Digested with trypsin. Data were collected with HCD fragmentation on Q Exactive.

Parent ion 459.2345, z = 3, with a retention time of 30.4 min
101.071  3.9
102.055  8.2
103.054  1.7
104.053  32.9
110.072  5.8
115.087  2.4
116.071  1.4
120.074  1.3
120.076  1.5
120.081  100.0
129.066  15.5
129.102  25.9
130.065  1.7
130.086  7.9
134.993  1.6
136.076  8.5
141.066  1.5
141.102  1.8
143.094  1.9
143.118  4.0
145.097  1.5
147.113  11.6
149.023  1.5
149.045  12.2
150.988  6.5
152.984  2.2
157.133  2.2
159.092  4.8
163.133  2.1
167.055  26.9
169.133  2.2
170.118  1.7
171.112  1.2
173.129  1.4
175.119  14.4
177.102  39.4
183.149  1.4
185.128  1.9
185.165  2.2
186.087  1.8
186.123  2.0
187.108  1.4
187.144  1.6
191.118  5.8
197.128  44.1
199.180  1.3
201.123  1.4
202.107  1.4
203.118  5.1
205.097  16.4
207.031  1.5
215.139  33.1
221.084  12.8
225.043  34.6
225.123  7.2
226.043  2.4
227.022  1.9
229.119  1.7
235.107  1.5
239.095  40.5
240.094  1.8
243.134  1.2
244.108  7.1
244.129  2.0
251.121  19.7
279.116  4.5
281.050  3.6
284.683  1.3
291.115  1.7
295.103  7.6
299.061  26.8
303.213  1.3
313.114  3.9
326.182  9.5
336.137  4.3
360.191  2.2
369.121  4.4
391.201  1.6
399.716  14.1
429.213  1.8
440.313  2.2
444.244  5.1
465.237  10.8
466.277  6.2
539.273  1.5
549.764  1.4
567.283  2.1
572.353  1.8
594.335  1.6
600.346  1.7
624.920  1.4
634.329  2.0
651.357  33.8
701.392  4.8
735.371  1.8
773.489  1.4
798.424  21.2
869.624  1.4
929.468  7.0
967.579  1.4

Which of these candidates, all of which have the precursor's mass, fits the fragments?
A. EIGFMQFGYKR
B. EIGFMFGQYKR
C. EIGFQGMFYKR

B, i.e. EIGFMFGQYKR.

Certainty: 99%
Fragment annotation:
175.119,y1
303.213,y2
466.277,y3
594.335,y4
651.357,y5
326.182,y5++
798.424,y6
399.716,y6++
929.468,y7
465.237,y7++
567.283,y9++
243.134,b2
634.329,y5-NH3
391.201,y6-NH3++
225.123,b2-H2O
429.213,b4-H2O
102.055,a1
215.139,a2
336.137,GFM internal
101.071,imm(Q)
104.053,imm(M)
120.081,imm(F)
136.076,imm(Y)